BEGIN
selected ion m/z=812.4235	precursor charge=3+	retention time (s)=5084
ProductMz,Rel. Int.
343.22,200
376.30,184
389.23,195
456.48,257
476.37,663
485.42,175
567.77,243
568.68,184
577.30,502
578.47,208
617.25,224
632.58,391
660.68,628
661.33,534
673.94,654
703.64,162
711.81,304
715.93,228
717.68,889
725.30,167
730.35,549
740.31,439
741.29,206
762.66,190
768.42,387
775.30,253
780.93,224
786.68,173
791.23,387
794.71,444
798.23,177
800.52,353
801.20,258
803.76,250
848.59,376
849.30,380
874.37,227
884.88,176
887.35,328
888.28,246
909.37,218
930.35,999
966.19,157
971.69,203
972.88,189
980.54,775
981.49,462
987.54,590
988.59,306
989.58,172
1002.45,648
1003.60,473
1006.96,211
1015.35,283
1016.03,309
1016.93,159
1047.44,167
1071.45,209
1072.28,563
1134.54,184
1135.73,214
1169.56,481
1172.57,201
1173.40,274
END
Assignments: 717.68 (b11^2), 980.54 (b15^2), 476.37 (y4), 1002.45 (y8), 660.68 (b10^2), 987.54 (b7), 577.30 (y5), 740.31 (y6), 632.58 (b9^2), 848.59 (b13^2), 887.35 (y7), 988.59 (b7 isotope), 715.93 (y12-18^2), 874.37 (b6), 578.47 (y5 isotope), 741.29 (y6 isotope), 971.69 (b15-18^2), 1172.57 (y10), 389.23 (y3), 1134.54 (b8), 725.30 (y12^2)
Hits: {"[TMT6plex]-SLEIDSLFEGIDFYTSITR": "99%"}
Modified residues: a TMT 6/10/11-plex tag on the N-terminus | Elemental formula: C108[13C]4H172N23[15N]O36 | Precursor mass error: +0.7 ppm | Cleavages seen: 11 of 18 | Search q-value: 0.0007 | Protein: Heat shock 70 kDa protein 1A (HSPA1A, P0DMV8) | Protein positions: 281-299 | Organism: Homo sapiens | Precursor neutral mass: 2434.249 Da | Order not fixed by the main ion series: S1-S6, I17-R19

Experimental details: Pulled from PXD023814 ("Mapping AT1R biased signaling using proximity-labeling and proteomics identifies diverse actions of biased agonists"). The sample analysed here came from Homo sapiens. Sample conditions: material: cells (streptavidin-enriched proximity-labeled proteins); genotype: doxycycline-inducible AT1R-APEX overexpression; extract: biotin-streptavidin enrichment; method: TMT multiplexed labeling, Orbitrap. Digestion enzyme: trypsin. MS/MS fragmentation: CID. Fragments were measured at unit resolution, so match them within 0.5 m/z.